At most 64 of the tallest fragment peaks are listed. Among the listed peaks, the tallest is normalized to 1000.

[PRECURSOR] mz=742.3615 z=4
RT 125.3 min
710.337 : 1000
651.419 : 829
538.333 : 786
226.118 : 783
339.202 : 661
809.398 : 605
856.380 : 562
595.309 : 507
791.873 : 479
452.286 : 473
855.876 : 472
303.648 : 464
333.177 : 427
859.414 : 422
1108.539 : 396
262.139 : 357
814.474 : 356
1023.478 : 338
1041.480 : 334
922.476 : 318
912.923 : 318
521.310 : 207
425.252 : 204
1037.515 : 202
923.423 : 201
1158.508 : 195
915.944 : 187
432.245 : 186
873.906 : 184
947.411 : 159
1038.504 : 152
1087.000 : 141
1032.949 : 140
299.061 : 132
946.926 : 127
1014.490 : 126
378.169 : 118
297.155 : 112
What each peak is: -
Possible identities: unassigned

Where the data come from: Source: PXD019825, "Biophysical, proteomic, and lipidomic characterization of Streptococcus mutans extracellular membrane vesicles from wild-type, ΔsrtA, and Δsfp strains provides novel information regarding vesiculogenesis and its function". The analysed material came from Streptococcus mutans serotype C. Recorded for this sample: material: cytoplasmic membrane; medium: Terleckyj defined medium; genotype: srtA deletion. Protease: trypsin. Instrument: Q Exactive HF.